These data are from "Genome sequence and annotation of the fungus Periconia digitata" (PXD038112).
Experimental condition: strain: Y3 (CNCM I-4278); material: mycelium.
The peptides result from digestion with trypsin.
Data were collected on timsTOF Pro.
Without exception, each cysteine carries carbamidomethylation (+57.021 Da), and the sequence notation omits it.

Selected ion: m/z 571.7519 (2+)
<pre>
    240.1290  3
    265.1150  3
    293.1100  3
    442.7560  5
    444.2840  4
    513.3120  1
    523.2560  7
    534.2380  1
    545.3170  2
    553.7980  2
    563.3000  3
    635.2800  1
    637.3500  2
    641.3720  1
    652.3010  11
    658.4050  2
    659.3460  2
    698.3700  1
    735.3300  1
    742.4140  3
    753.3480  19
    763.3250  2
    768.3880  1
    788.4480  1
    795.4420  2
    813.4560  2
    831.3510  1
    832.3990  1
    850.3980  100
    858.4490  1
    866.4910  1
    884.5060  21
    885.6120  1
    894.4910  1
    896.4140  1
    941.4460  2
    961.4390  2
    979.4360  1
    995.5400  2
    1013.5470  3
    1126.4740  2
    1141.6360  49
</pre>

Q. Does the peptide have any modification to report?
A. Negative.

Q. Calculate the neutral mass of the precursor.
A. 1141.489 Da, which is the difference m/z − 1.00728 multiplied by 2.

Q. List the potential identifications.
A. YEPTENAYR
Estimated probability: 0.99
Alternative assignments: n/a

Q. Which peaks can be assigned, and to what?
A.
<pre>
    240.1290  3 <?>
    265.1150  3 <a_2+>
    293.1100  3 <b_2+>
    442.7560  5 <?>
    444.2840  4 <?>
    513.3120  1 <?>
    523.2560  7 <y_4+>
    534.2380  1 <?>
    545.3170  2 <?>
    553.7980  2 <?>
    563.3000  3 <?>
    635.2800  1 <y_5-NH3+>
    637.3500  2 <?>
    641.3720  1 <?>
    652.3010  11 <y_5+>
    658.4050  2 <?>
    659.3460  2 <?>
    698.3700  1 <?>
    735.3300  1 <y_6-H2O+>
    742.4140  3 <?>
    753.3480  19 <y_6+>
    763.3250  2 <?>
    768.3880  1 <?>
    788.4480  1 <?>
    795.4420  2 <?>
    813.4560  2 <?>
    831.3510  1 <?>
    832.3990  1 <y_7-H2O+>
    850.3980  100 <y_7+>
    858.4490  1 <?>
    866.4910  1 <?>
    884.5060  21 <?>
    885.6120  1 <?>
    894.4910  1 <?>
    896.4140  1 <?>
    941.4460  2 <?>
    961.4390  2 <y_8-H2O+>
    979.4360  1 <y_8+>
    995.5400  2 <?>
    1013.5470  3 <?>
    1126.4740  2 <?>
    1141.6360  49 <?>
</pre>

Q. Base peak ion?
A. Assignment for m/z 850.3980: y_7+, i.e. the last 7 residues (PTENAYR), charge 1+.

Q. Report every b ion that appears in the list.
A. b2.

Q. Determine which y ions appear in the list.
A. y4, y5, y6, y7 and y8.

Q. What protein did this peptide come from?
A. 60S ribosomal protein L13 (PDIGIT_LOCUS13553, A0A9W4USL6), residues 174 to 182.